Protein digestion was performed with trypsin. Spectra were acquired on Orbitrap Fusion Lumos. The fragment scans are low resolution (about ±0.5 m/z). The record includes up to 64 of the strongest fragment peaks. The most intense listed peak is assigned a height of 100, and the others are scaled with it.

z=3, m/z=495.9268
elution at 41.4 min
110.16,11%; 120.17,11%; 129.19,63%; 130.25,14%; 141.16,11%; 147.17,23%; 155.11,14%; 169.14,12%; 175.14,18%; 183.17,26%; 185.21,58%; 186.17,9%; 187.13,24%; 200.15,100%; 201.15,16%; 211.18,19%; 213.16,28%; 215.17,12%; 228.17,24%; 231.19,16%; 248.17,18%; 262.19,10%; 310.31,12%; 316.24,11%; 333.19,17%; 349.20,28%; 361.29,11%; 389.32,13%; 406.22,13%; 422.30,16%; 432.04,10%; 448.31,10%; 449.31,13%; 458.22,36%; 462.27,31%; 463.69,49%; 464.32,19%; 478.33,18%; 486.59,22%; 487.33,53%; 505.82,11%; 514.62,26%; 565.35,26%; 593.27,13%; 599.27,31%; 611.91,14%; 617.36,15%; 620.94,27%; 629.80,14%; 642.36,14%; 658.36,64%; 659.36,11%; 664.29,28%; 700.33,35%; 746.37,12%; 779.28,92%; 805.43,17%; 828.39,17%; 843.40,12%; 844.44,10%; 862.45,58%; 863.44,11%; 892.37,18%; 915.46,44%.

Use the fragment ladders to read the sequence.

The precursor's neutral mass is 1484.759 Da, given m/z 495.9268 and charge 3+.

For the y series, read from the C-terminus and start from water plus a proton (19.018):
y1 175.14: +156.12 = R
y2 262.19: +87.05 = S
y3 361.29: +99.10 = V
y4 462.27: +100.98 = T
y5 599.27: +137.00 = H
y6 700.33: +101.06 = T
y7 828.39: +128.06 = K/Q
y8 915.46: +87.07 = S
Going from the last y ion to the whole peptide (MH+): 570.31 = an open gap

Series: b; read from: N-terminus; start: a proton (1.007):
b2 228.17: +227.16 = a gap that fits A + R, or K/Q + V, or L/I + N (order open)
b ion 658.36: +430.19 = an open gap

The complement of y 915.46 lies 343.14 from b 228.17: an open gap

Putting the steps together: (227.16 Da)(343.14 Da)S(K/Q)THTVSR. This is not a full sequence.

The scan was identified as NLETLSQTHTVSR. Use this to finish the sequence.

The gap of 227.16 is NL, calculated 227.127.
The gap of 343.14 is ETL, calculated 343.174.
The whole peptide comes to 1484.758 Da, against 1484.759 measured.

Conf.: high
What each peak is:
110.16,imm. H
175.14,y_1
200.15,a_2
228.17,b_2
262.19,y_2
361.29,y_3
458.22,b_4 or y_8++
462.27,y_4
565.35,y_10++
599.27,y_5
629.80,y_11++
658.36,b_6
659.36,b_6 13C
700.33,y_6
828.39,y_7
915.46,y_8